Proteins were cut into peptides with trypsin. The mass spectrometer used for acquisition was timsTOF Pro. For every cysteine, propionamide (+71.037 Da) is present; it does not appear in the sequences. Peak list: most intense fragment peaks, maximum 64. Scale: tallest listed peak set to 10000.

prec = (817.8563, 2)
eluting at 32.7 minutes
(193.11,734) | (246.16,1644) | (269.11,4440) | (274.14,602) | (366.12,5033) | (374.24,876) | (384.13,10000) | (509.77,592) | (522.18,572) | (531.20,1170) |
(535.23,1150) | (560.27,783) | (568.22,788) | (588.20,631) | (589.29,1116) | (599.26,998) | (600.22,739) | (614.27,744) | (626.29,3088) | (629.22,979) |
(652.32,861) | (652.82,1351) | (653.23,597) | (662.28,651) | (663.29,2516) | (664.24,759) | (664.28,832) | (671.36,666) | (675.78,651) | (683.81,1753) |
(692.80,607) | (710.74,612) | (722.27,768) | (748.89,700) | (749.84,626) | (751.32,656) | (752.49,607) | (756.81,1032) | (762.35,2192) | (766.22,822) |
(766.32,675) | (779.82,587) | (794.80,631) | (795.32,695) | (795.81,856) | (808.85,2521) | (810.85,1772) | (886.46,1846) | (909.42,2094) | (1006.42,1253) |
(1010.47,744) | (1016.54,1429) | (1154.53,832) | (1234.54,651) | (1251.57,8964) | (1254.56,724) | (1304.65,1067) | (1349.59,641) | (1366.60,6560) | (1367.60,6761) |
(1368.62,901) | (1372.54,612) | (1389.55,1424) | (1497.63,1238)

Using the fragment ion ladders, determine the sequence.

The 2+ precursor ion, m/z 817.8563, has neutral mass 1633.698 Da.

For the y series, read from the C-terminus and start from water plus a proton (19.018):
y2 246.16: +227.14 = possibly A + R, or L/I + N, or Q + V
y4 535.23: +289.07 = possibly C(+71.04) + D
y5 663.29: +128.06 = Q
y6 762.35: +99.06 = V
y7 909.42: +147.07 = F
y8 1010.47: +101.05 = T
y10 1154.53: +144.06 = possibly G + S
y11 1251.57: +97.04 = P
y12 1366.60: +115.03 = D
y13 1497.63: +131.03 = M
How far from the last y ion to MH+? 137.08 = H

The b ladder begins at 1.007 (a proton) and is read from the N-terminus:
b2 269.11: +268.10 = possibly H + M
b3 384.13: +115.02 = D
b5 568.22: +184.09 = possibly P + S
b? 1389.55: +821.33 = residues left unassigned
Between the last b ion and the whole peptide (MH+ - H2O): 227.14 = possibly A + R, or K + V, or L/I + N, or Q + V

Across the two ladders, b 568.22 to the complement of y 1154.53: 87.04 = S
Across the two ladders, b 568.22 to the complement of y 1010.47: 57.02 = G

From these steps alone: HMDPSGTFVQ[289.07][227.14].

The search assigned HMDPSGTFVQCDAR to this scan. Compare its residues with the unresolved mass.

289.07: C[+71.0371]D, 289.073 by calculation
227.14: AR, 227.138 by calculation
Whole peptide: calculated 1633.698 Da, measured 1633.698.

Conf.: 99%
Marked peaks: y2 246.16; y4 535.23; y5 663.29; y6 762.35; y7 909.42; y8 1010.47; y10 1154.53; y11 1251.57; y11++ 626.29; y12 1366.60; y12++ 683.81; y13 1497.63; b2 269.11; b3 384.13; b5 568.22; b12 1389.55; y11-NH3 1234.54; y12-NH3 1349.59; b3-H2O 366.12; b12-NH3 1372.54; prec-H2O++ 808.85; y12 M+1 1367.60